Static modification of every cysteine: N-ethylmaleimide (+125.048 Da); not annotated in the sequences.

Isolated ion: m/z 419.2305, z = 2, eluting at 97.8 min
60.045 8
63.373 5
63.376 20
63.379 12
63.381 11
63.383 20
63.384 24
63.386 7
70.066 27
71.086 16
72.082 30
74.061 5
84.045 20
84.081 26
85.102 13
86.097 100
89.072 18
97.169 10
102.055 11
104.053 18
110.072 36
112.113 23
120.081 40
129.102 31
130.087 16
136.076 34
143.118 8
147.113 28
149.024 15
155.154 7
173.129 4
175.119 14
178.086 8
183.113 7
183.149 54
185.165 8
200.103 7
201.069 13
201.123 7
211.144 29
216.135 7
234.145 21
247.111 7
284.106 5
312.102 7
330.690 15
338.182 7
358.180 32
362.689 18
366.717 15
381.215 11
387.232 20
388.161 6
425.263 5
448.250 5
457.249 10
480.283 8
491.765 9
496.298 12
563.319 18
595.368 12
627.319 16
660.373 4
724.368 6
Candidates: no confident match
Neutral mass: 836.446 Da

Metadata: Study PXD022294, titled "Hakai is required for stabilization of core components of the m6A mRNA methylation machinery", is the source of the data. The material is from Drosophila melanogaster. The protease here was trypsin. Which instrument and fragmentation? Q Exactive Plus and HCD.